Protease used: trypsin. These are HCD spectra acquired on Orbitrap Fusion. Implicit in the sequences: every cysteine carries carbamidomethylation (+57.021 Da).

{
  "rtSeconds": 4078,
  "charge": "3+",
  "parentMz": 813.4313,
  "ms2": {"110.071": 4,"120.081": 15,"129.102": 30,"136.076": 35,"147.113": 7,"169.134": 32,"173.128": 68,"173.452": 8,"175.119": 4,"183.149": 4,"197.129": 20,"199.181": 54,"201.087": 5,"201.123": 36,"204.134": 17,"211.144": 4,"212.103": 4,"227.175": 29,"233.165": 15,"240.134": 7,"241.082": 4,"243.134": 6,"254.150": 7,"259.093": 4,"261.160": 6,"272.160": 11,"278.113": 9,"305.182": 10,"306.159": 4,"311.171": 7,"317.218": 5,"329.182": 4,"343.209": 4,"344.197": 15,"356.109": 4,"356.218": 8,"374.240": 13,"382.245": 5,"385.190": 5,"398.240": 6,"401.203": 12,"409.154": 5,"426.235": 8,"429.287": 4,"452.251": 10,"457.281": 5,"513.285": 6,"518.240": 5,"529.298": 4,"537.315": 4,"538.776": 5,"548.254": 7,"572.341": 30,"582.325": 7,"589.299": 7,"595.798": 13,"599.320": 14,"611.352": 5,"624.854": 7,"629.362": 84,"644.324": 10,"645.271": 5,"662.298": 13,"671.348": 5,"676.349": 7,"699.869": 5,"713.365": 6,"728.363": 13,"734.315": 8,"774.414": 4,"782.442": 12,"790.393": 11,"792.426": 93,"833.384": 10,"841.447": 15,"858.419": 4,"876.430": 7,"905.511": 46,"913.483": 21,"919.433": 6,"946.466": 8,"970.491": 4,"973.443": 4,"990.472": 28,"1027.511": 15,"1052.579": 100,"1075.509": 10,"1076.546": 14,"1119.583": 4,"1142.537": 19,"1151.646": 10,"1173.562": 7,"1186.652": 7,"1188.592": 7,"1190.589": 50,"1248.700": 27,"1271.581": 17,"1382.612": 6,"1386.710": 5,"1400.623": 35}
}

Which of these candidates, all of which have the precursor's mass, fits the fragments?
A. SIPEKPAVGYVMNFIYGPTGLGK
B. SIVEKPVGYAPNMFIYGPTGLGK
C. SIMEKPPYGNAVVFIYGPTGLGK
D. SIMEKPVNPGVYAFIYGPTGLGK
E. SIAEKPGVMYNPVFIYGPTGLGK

Option E: SIAEKPGVMYNPVFIYGPTGLGK. The b and y ions that match come to 12 for A, 12 for B, 17 for C, 13 for D and 25 for E.

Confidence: 99%
Peak assignments: 120.081 is immonium F, 129.102 is y1-H2O, 136.076 is immonium Y, 147.113 is y1, 169.134 is int PV-CO, 173.128 is a2, 197.129 is int PV, 201.087 is int AE, 201.123 is b2, 204.134 is y2, 212.103 is int NP, 233.165 is int FI-CO, 254.150 is b3-H2O, 261.160 is int FI, 272.160 is b3, 278.113 is int YN, 311.171 is int NPV, 317.218 is y3, 329.182 is int AEK, 344.197 is int PVF, 374.240 is y4, 382.245 is int KPGV, 385.190 is int PGVM, 401.203 is b4, 409.154 is int MYN, 426.235 is int AEKP, 457.281 is y5-H2O, 529.298 is b5, 538.776 is b10 2+, 548.254 is int PGVMY, 572.341 is y6, 595.798 is b11 2+, 611.352 is y7-H2O, 624.854 is y12 2+, 629.362 is y7, 644.324 is b12 2+, 662.298 is int PGVMYN, 774.414 is y8-H2O, 782.442 is b8, 792.426 is y8, 905.511 is y9, 913.483 is b9, 1052.579 is y10, 1076.546 is b10, 1119.583 is y21 2+, 1151.646 is y11, 1173.562 is b11-NH3, 1190.589 is b11, 1248.700 is y12, 1386.710 is b13
Apparently also in the isolation window: LIEEDGELEFFTGK, 2+, precursor 813.90. Ions: 227.175 is b2, 305.182 is y3, 356.218 is b3, 452.251 is y4, 599.320 is y5, 728.363 is y6, 841.447 is y7, 970.491 is y8, 1027.511 is y9, 1142.537 is y10, 1271.581 is y11, 1400.623 is y12